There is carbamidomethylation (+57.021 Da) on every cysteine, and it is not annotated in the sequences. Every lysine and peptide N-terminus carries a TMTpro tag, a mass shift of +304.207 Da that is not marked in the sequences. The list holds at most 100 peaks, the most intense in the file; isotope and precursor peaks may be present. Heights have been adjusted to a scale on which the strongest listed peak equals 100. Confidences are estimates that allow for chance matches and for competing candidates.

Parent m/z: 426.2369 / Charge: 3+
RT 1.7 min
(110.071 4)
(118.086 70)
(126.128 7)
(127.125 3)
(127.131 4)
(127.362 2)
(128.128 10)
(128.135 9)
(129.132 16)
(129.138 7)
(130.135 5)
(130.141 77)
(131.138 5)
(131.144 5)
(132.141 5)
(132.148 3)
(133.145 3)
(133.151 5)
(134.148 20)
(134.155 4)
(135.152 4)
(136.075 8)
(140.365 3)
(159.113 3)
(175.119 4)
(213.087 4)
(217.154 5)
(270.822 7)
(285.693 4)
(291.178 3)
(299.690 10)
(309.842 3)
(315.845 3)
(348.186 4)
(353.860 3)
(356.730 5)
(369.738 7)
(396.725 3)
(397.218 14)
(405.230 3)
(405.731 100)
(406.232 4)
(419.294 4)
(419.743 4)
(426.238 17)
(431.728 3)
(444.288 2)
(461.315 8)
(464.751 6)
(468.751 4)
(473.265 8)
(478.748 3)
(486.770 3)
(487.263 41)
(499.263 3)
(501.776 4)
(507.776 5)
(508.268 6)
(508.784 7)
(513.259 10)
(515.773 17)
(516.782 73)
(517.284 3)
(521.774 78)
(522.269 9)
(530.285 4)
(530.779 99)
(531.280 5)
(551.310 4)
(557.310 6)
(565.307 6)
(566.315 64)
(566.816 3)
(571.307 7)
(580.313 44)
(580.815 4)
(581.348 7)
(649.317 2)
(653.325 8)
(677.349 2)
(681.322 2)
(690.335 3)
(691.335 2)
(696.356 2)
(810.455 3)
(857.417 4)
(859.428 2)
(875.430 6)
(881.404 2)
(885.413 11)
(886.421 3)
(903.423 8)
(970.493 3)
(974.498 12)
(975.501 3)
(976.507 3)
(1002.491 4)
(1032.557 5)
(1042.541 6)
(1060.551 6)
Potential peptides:
#1 RHPDYSVV: high
Chemical formula: C51[13C]7H90N14[15N]2O16 | Calculated monoisotopic mass: 1275.6896 Da | Precursor error: -0.6 ppm | Bond coverage: 6 of 7 | Taxon: Homo sapiens | Neutral mass: 1275.689 Da
Peak labels:
m/z 110.07: imm. H
m/z 118.09: y1
m/z 126.13: reporter ion
m/z 127.13: reporter ion
m/z 127.13: reporter ion
m/z 128.13: reporter ion
m/z 128.14: reporter ion
m/z 129.13: reporter ion
m/z 129.14: reporter ion
m/z 130.14: reporter ion
m/z 130.14: reporter ion
m/z 131.14: reporter ion
m/z 131.14: reporter ion
m/z 132.14: reporter ion
m/z 132.15: reporter ion
m/z 133.15: reporter ion
m/z 133.15: reporter ion
m/z 134.15: reporter ion
m/z 134.16: reporter ion
m/z 135.15: reporter ion
m/z 136.08: imm. Y
m/z 213.09: PD internal
m/z 217.15: y2
m/z 291.18: b2-17^2+
m/z 299.69: b2^2+
m/z 396.73: b4-18^2+
m/z 397.22: b4-17^2+
m/z 405.73: b4^2+
m/z 406.23: b4^2+ 13C
m/z 426.24: precursor^3+
m/z 461.32: b1
m/z 478.75: b5-17^2+
m/z 487.26: b5^2+
m/z 521.77: b6-18^2+
m/z 522.27: b6-17^2+
m/z 530.78: b6^2+
m/z 531.28: b6^2+ 13C
m/z 571.31: b7-18^2+
m/z 580.31: b7^2+
m/z 580.82: b7^2+ 13C
m/z 581.35: b2-17
m/z 810.46: b4
m/z 1032.56: a6
m/z 1042.54: b6-18
m/z 1060.55: b6

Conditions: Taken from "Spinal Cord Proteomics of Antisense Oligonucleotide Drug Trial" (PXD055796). This sample is of Homo sapiens origin. Sample details: run type: fraction series; material: spinal cord tissue; extract: high-pH reversed-phase peptide fraction; fraction: 60. Protein cleavage by trypsin. MS instrument: Orbitrap Astral | fragmentation: HCD.